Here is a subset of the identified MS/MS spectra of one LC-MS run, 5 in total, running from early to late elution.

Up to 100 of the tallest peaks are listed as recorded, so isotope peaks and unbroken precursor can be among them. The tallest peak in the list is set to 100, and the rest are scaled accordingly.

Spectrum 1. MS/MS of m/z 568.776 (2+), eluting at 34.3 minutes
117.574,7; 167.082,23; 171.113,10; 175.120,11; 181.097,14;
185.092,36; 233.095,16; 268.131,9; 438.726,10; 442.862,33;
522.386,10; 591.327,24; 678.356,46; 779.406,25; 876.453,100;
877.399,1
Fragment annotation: 175.120 y1 +R, 591.327 y5, 678.356 y6 +S, 779.406 y7 +T, 876.453 y8 +P, 438.726 y8++, 233.095 a2, 167.082 internal-SP-H2O, 185.092 internal-SP
Candidate sequences:
- EMPTSPGYVR (99%)
Bond coverage: 5 of 9; Neutral mass: 1135.537 Da

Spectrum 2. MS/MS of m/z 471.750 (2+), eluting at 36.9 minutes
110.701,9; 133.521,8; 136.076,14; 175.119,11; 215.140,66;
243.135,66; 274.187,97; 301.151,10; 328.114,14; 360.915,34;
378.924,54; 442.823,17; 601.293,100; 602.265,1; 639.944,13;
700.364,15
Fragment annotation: 175.119 y1 +R, 274.187 y2 +V, 601.293 y5 +PDD, 301.151 y5++, 700.364 y6 +V, 243.135 b2 +IE, 215.140 a2, 328.114 internal-PDD
Candidate sequences:
- IEVPDDVR (95%)
Bond coverage: 4 of 7; Neutral mass: 941.485 Da

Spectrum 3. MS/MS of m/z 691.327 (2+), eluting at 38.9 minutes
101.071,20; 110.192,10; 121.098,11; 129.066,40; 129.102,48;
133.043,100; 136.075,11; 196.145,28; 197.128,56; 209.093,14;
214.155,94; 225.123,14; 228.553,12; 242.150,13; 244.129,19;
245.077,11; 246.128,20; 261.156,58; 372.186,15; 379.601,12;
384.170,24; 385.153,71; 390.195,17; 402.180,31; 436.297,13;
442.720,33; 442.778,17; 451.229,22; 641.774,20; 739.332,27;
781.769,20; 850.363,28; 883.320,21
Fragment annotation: 261.156 y2 +NK, 390.195 y3 +E, 739.332 y6 +YAD, 242.150 b2 +QI, 402.180 b3 +C(cam), 129.102 y1-H2O, 244.129 y2-NH3, 372.186 y3-H2O, 850.363 y7-NH3, 225.123 b2-NH3, 384.170 b3-H2O, 385.153 b3-NH3, 101.071 a1, 214.155 a2, 245.077 internal-DE, 133.043 imm C(cam), 136.075 imm Y
Candidate sequences:
- QIC(cam)LQYADENK (99%)
Bond coverage: 5 of 10; Neutral mass: 1380.639 Da

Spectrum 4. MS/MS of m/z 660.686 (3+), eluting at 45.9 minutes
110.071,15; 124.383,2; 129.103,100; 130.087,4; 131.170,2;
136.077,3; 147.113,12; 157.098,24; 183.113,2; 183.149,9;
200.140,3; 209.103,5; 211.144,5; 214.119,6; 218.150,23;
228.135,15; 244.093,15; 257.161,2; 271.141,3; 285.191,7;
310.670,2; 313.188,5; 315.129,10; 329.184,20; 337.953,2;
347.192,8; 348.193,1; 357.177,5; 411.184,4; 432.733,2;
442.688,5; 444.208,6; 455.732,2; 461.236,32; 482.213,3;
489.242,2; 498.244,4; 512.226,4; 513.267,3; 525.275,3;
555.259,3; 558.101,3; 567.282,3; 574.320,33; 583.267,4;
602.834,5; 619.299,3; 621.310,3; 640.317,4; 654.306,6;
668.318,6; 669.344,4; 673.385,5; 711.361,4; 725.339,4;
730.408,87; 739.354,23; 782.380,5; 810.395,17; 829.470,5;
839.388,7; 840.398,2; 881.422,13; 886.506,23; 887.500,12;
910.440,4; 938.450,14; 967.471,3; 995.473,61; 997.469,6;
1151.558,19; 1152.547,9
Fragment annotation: 147.113 y1 +K, 218.150 y2 +A, 347.192 y3 +E, 461.236 y4 +N, 574.320 y5 +I, 673.385 y6 +V, 730.408 y7 +G, 829.470 y8 +V, 886.506 y9 +G, 157.098 b2 +GV, 668.318 b6, 739.354 b7 +A, 810.395 b8 +A, 881.422 b9 +A, 938.450 b10 +G, 995.473 b11 +G, 498.244 b11++, 1151.558 b13 +VG, 130.087 y1-NH3, 200.140 y2-H2O, 329.184 y3-H2O, 444.208 y4-NH3, 489.242 b11-H2O++, 567.282 b13-H2O++, 129.103 a2, 711.361 a7, 967.471 a11, 209.103 internal-HA, 214.119 internal-AAA, 228.135 internal-IN, 244.093 internal-NE, 271.141 internal-AAAG, 313.188 internal-GVGV, 315.129 internal-NEA, 357.177 internal-INE, 512.226 internal-TC(cam)IH, 110.071 imm H, 348.193 y3 iso1
Candidate sequences:
- GVTC(cam)IHAAAGGVGVGVINEAK (99%)
Bond coverage: 16 of 20; Neutral mass: 1979.036 Da

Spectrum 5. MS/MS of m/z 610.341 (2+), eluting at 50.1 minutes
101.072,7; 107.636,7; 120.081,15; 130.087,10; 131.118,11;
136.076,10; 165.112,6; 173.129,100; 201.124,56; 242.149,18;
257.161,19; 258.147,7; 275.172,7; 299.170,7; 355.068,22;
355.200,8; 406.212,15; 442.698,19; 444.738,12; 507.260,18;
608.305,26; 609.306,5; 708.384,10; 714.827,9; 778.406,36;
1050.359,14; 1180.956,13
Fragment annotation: 275.172 y2 +QK, 406.212 y3 +M, 507.260 y4 +T, 608.305 y5 +T, 778.406 y7 +AV, 201.124 b2 +SL, 130.087 y1-NH3, 257.161 y2-H2O, 258.147 y2-NH3, 444.738 y8-H2O++, 173.129 a2, 242.149 internal-IQ, 299.170 internal-QAV, 101.072 imm Q, 609.306 y5 iso1
Candidate sequences:
- SLIQAVTTMQK (99%)
Bond coverage: 6 of 10; Neutral mass: 1218.667 Da

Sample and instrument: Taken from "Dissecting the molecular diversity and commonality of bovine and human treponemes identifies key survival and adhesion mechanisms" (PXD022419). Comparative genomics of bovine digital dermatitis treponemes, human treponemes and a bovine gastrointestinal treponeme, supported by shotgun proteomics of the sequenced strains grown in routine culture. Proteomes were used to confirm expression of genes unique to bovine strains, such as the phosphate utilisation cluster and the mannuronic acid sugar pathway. Sample details: material: cell pellet. Protease: trypsin. The measurements were made on Q Exactive.